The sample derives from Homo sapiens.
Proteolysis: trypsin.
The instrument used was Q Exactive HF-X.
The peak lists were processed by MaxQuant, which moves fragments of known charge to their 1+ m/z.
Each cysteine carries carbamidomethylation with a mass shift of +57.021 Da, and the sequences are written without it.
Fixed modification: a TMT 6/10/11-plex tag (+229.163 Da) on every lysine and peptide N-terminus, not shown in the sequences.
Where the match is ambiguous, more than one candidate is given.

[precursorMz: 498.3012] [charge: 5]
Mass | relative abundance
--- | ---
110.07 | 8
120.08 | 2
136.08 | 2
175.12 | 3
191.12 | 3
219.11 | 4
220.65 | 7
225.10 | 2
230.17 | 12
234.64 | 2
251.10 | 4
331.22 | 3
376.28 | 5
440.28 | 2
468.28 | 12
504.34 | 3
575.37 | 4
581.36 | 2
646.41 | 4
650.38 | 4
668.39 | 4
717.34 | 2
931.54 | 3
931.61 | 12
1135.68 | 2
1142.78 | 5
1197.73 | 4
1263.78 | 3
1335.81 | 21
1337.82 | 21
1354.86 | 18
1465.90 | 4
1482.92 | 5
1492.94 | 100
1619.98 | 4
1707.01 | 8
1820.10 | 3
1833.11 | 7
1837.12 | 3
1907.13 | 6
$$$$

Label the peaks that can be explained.
1337.82 is y8-17, 1354.86 is y8, 230.17 is whole tag, 468.28 is b2, 110.07 is Imm-H, 1707.01 is y11, 1907.13 is y13, 1142.78 is y6, 1482.92 is y9, 668.39 is b4, 1619.98 is y10, 650.38 is b4-18, 1465.90 is y9-17, 1820.10 is y12, 175.12 is y1, 331.22 is b1, 234.64 is b2(2+), 581.36 is b3, 440.28 is a2

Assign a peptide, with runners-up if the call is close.
THLSLSHQPDKKGVPR
P(correct): 99%

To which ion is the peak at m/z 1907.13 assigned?
m/z 1907.13 represents y13, namely the last 13 residues (SLSHQPDKKGVPR), charge 1+.

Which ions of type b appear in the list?
b1, b2, b3 and b4.